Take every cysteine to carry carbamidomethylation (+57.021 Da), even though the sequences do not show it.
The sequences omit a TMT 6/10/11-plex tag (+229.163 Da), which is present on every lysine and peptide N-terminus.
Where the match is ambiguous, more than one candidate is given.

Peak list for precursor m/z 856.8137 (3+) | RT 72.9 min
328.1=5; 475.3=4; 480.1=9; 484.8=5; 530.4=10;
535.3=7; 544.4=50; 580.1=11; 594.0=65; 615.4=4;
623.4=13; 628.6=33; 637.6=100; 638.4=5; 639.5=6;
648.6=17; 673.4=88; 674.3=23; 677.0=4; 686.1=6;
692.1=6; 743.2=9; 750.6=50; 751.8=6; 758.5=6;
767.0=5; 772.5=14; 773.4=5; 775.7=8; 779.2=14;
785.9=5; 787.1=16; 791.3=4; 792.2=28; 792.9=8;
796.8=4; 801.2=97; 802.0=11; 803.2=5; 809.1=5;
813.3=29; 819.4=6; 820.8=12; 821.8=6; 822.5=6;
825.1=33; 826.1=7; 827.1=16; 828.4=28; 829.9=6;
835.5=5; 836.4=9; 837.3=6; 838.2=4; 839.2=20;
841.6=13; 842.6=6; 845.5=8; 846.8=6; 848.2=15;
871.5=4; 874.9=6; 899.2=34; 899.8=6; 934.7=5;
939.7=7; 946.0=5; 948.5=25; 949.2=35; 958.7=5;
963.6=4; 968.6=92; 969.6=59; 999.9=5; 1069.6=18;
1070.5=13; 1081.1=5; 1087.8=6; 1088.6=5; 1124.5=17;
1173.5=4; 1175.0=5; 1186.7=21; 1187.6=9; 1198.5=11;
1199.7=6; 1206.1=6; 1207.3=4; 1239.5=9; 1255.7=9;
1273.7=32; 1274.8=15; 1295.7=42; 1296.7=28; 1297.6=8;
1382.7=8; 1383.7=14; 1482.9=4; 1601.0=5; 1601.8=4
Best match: KELEEVSPETPVVPATTQR (near certain)
Chemical formula: C107[13C]8H192N26[15N]2O37
Error: -0.8 ppm
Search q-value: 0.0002
Organism: Homo sapiens
Peak labels: b7^2+ 637.6 | b10^2+ 801.2 | y9 968.6 | y6 673.4 | b6^2+ 594.0 | y9 iso1 969.6 | b5^2+ 544.4 | b9^2+ 750.6 | y12 1295.7 | b12^2+ 899.2 | b7 1273.7 | y12 iso1 1296.7 | b13^2+ 948.5 | y6 iso1 674.3 | b6 1186.7 | y10 1069.6 | b17-18^2+ 1124.5 | y12^2+ 648.6 | b7 iso1 1274.8 | y7 772.5 | y10 iso1 1070.5 | y11 1198.5 | b6 iso1 1187.6 | b4^2+ 480.1 | b7-18 1255.7 | y13 1382.7 | y10^2+ 535.3 | b5 1087.8 | b8^2+ 686.1 | y11 iso1 1199.7 | y9^2+ 484.8 | b10 1601.0 | y7 iso1 773.4 | b4 958.7 | b5 iso1 1088.6 | y8 871.5 | b10 iso1 1601.8

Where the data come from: Sample species: Homo sapiens. Sample conditions: fraction: 17. The peptides result from digestion with trypsin. Fragmentation by CID; spectra measured on Orbitrap Fusion Lumos. Fragment masses are of low resolution, good to about 0.5 m/z.